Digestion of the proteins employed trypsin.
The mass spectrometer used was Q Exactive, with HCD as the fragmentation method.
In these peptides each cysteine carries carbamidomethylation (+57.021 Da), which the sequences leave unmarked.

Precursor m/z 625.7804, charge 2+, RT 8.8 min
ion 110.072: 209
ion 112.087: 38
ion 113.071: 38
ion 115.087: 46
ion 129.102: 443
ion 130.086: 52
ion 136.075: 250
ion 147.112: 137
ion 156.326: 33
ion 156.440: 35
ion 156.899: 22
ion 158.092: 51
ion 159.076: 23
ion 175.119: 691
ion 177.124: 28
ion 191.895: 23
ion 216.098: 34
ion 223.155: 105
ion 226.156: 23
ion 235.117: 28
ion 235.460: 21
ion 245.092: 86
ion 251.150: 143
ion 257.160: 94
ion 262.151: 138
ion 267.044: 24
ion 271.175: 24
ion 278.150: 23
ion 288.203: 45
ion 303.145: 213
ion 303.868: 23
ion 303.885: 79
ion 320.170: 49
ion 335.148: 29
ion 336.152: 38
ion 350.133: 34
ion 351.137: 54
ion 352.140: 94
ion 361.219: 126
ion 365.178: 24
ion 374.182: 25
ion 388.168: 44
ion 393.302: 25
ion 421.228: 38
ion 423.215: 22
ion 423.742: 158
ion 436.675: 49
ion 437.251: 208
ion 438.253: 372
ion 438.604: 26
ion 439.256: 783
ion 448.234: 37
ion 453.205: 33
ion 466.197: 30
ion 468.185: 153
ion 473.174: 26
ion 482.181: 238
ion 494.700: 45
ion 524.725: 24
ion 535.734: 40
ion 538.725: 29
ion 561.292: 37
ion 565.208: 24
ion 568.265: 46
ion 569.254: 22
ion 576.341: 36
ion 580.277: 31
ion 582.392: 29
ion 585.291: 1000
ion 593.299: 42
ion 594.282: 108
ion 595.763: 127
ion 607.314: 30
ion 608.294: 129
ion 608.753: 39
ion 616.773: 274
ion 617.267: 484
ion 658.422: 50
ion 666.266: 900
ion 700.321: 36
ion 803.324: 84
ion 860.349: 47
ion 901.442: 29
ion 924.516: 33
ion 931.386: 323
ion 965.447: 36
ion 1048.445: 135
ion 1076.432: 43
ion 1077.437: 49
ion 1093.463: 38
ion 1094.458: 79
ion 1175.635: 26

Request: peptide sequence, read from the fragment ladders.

Precursor at m/z 625.7804 and 2+, hence neutral mass 1249.546 Da.

y fragments, read from the C-terminus, starting with one water and one proton (19.018):
y1 175.119: +156.101 = R
y2 288.203: +113.084 = L/I
y3 448.234: +160.031 = C(+57.02)
y4 585.291: +137.057 = H
y5 700.321: +115.030 = D
y6 860.349: +160.028 = C(+57.02)
y7 931.386: +71.037 = A
Taking the last y ion from MH+ leaves 319.17 = a mass that would fit R + Y

Here is the b series, read from the N-terminus and starting from a proton (1.007):
b2 320.170: +319.163 = a mass that would fit R + Y
b 666.266: +346.096 = a mass that would fit C(+57.02) + W
b 803.324: +137.058 = H
b 1076.432: +273.108 = a mass that would fit C(+57.02) + L/I, or S + W
Delta (MH+ - H2O - last b): 156.11 = R

These steps get as far as [gap 319.163]ACDHCLR, leaving the gaps open. Mass does not tell L from I, so L stands for either.

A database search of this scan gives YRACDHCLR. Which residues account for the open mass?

319.163 = YR (calculated 319.164)
Peptide mass: 1249.544 Da (calculated).

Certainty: 99%
Ion assignments: y4 585.29; b5 666.27; y1 175.12; p-NH3++ 617.27; y7 931.39; p-H2O++ 616.77; Imm-Y 136.08; b7++ 482.18; b2-NH3 303.15; Imm-H 110.07; a8 1048.45; b6 803.32; y1-NH3 158.09; b2 320.17; b8 isotope 1077.44; y6 860.35; y4-NH3 568.27; y2 288.20; b8 1076.43; y8-NH3++ 535.73; Imm-R-NH3 112.09; y3 448.23; y5 700.32; y7++ 466.20; b8++ 538.73; b7-H2O++ 473.17; b3-NH3 374.18; y2-NH3 271.18